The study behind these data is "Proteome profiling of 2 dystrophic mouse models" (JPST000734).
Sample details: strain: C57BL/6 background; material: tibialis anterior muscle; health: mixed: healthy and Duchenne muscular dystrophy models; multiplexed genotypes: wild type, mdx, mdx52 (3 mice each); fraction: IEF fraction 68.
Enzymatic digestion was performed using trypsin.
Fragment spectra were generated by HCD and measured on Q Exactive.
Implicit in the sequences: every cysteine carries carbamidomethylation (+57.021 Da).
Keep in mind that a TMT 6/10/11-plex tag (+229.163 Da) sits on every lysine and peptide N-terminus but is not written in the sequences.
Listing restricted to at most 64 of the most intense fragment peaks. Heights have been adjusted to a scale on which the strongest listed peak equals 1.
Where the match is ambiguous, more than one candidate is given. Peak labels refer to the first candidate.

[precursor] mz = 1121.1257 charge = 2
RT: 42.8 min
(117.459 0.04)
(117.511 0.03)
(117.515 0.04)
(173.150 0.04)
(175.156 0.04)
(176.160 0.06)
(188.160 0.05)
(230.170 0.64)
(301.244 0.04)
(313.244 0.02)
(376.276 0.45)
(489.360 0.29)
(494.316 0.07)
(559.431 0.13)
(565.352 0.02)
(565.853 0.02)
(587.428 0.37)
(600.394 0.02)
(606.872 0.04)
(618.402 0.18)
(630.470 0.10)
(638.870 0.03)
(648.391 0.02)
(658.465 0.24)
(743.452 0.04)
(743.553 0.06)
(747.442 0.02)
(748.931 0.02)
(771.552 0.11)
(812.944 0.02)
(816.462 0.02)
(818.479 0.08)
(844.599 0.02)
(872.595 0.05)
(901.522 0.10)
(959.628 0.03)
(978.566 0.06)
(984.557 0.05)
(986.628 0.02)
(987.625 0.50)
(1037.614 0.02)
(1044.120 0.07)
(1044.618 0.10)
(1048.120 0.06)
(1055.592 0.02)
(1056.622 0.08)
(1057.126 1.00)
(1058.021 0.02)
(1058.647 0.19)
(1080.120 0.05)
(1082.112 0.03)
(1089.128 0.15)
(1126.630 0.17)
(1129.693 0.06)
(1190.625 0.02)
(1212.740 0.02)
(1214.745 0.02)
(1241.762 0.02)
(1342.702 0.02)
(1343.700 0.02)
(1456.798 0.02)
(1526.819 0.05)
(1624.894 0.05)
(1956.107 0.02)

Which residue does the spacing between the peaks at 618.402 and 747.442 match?
Observed 129.040, residue mass 129.043, matched to glutamate (E).

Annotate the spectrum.
376.28: y1 +K
489.36: y2 +L
618.40: y3 +E
747.44: y4 +E
818.48: y5 +A
587.43: b1 +K
658.47: b2 +A
771.55: b3 +I
872.60: b4 +T
987.63: b5 +D
1129.69: b7 +AA
565.35: b7++
638.87: b8++ +M[Oxidation]
600.39: y3-H2O
901.52: y6-CH4SO
1190.63: y9-CH4SO
1212.74: b8-CH4SO
559.43: a1
630.47: a2
743.55: a3
844.60: a4
959.63: a5
1089.13: parent-CH4SO++
230.17: whole tag
565.85: b7++ isotope

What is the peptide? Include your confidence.
KAITDAAM[Oxidation]M[Oxidation]AEELK (99%)

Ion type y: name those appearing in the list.
y1, y2, y3, y4 and y5.

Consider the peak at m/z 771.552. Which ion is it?
Assignment for m/z 771.552: b3, i.e. the first 3 residues (KAI), charge 1+.

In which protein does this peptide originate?
Myosin-2 (Myh2, G3UW82), residues 1764 to 1777; number of other genes with the same peptide: 8.

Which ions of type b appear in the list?
b1, b2, b3, b4, b5, b7 and b8.